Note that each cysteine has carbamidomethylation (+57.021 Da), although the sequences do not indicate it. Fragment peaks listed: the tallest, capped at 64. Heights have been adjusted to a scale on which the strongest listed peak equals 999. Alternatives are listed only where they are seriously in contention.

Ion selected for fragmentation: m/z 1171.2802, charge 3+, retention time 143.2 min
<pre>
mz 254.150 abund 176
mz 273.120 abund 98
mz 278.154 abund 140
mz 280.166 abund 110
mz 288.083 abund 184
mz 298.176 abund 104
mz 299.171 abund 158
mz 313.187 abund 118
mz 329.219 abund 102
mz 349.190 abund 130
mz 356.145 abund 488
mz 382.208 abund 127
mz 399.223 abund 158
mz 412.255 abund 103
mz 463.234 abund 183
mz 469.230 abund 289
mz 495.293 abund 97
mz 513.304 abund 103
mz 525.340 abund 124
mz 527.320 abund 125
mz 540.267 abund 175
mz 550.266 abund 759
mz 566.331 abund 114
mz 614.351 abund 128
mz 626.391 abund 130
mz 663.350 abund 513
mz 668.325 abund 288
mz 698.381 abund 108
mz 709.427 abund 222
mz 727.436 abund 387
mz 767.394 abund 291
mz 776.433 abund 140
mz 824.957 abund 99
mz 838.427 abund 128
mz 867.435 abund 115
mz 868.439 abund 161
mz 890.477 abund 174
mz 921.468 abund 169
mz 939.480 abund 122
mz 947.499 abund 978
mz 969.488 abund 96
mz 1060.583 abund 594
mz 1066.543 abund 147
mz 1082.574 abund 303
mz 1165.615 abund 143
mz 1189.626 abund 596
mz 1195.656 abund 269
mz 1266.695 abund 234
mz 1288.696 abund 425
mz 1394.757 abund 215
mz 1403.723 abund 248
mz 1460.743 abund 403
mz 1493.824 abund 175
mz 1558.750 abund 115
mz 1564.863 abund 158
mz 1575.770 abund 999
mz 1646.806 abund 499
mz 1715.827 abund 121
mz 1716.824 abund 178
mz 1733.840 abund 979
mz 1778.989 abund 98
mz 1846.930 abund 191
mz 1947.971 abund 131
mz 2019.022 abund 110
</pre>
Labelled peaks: y2 +MK 278.154, y3 +A 349.190, y4 +N 463.234, y5 +S 550.266, y6 +I 663.350, y7 +I 776.433, y8 +N 890.477, y9 +G 947.499, y10 +I 1060.583, y11 +E 1189.626, y12 +V 1288.696, y13 +D 1403.723, y14 +G 1460.743, y15 +N[+0.9840] 1575.770, y16 +A 1646.806, y17 +S 1733.840, y18 +I 1846.930, y19 +T 1947.971, y20 +A 2019.022, b3 +LSK 329.219, b5 +PV 525.340, b6 +T 626.391, b7 +T 727.436, b10 +PEE 1082.574, b11 +I 1195.656, b12 +A 1266.695, b13 +Q 1394.757, b14 +V 1493.824, b15 +A 1564.863, b17 +TI 1778.989, y15-NH3 1558.750, y17-H2O 1715.827, y17-NH3 1716.824, b7-H2O 709.427, precursor-NH3+++ 1165.615, internal SNA 273.120, internal PVT-H2O 280.166, internal N[+0.9840]GD 288.083, internal PVT 298.176, internal AQV 299.171, internal SKP 313.187, internal PEE 356.145, internal PVTT 399.223, internal SKPV 412.255, internal PEEI 469.230, internal PEEIA 540.267, internal PEEIAQ 668.325
Sequence: LSKPVTTPEEIAQVATISAN[+0.9840]GDVEIGNIISNAMK
Match confidence: 0.99
Molecular formula: C151H255N39O54S
Precursor error: +1.7 ppm
Explained intensity: 85%
Cleavages seen: 27 of 33
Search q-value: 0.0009
Source protein: 60 kDa heat shock protein, mitochondrial (hspd1, A0A8P4KN40)
Protein positions: 158-191
Neutral mass: 3510.819 Da
Stretches of unproven order: L1-K3, P4-V5, P8-E10, M33-K34

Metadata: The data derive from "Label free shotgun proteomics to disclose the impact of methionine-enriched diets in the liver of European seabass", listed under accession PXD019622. The biological material was derived from Dicentrarchus labrax. Experimental condition: material: liver; time: 85 days of feeding. The peptides result from digestion with trypsin. Instrument used: Q Exactive.